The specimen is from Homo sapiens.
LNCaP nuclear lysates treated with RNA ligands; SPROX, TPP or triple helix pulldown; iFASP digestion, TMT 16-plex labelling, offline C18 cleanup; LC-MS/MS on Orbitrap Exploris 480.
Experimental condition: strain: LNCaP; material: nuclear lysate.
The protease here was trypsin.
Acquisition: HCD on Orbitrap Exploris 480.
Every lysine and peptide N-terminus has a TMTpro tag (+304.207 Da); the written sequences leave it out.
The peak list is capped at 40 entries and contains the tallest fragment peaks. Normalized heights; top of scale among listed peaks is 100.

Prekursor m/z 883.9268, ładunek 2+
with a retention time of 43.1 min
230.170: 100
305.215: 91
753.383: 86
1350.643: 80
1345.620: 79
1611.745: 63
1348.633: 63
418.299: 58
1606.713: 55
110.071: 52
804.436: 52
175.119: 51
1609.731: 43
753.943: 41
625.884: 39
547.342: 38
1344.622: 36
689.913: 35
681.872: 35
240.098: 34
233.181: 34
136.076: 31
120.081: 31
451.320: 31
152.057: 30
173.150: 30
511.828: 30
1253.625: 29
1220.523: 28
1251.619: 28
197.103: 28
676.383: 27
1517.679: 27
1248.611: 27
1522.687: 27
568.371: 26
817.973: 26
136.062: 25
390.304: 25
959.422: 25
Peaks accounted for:
1220.523 y(11)
418.299 b(1) +L
547.342 b(2) +E
676.383 b(3) +E
804.436 b(4) +Q
753.383 b(10)(2+)
390.304 a(1)
305.215 cleaved tag
Hits:
1. LEEQLGRMEN[Deamidated]GDA, probability 0.60
Measured neutral mass: 1765.839 Da